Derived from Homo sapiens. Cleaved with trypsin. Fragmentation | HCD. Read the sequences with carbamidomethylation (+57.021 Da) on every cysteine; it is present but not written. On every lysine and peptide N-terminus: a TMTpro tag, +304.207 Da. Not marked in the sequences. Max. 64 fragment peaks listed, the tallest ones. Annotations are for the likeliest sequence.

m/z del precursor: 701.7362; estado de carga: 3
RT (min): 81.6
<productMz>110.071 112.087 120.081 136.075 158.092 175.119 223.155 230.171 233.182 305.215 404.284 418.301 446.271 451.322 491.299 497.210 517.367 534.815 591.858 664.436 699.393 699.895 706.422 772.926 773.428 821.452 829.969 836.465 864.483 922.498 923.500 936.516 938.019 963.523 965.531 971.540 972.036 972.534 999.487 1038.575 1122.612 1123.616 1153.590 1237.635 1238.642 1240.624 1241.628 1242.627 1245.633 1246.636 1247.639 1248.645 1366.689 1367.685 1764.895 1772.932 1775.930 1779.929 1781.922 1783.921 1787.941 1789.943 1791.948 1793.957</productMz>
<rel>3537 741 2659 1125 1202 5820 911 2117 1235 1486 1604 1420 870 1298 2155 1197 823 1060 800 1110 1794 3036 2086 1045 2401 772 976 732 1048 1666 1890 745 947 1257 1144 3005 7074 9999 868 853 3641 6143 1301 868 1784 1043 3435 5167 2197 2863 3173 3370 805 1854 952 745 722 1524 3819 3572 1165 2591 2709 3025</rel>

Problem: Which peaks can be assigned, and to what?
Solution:
* 175.12 = y1+
* 1122.61 = y10+
* 699.90 = b7++ 13C
* 120.08 = imm(F)
* 491.30 = b3++
* 706.42 = y6+
* 923.50 = y8+ 13C
* 699.39 = b7++
* 922.50 = y8+
* 305.22 = intact tag
* 158.09 = y1-NH3+
* 534.82 = b4++
* 772.93 = b8++
* 446.27 = y4+
* 1237.64 = y11+
* 1366.69 = y12+
* 112.09 = imm(R-NH3)

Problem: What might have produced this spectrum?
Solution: KEDSISEFLSLAR
Estimated confidence: 99%